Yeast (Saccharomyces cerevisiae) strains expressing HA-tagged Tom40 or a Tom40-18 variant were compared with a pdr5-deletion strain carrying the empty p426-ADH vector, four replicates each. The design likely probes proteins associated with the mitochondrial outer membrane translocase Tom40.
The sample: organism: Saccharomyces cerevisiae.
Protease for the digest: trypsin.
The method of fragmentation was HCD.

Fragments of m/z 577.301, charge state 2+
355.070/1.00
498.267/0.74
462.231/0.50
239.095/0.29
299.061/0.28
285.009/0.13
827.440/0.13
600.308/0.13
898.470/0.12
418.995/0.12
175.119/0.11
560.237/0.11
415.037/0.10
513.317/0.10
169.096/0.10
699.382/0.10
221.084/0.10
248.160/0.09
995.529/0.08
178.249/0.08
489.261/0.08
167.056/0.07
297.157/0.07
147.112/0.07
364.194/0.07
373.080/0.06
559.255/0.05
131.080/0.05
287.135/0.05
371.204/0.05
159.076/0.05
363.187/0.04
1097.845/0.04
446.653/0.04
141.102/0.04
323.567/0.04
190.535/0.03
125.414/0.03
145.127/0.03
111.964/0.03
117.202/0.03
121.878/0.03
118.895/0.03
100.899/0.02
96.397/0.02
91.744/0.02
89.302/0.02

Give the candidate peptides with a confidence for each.
SAPAQVTQHSK
Estimated probability: 0.99

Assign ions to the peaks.
a2 131.08
y1 147.11
b2 159.08
int PAQ 297.16
y3 371.20
y9-18^2 489.26
y9^2 498.27
y5 600.31
y6 699.38
y7 827.44
y8 898.47
y9 995.53

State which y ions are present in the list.
y1, y3, y5, y6, y7, y8 and y9.

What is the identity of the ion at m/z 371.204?
You are looking at y3 at m/z 371.204, which corresponds to the last 3 residues (HSK), charge 1+.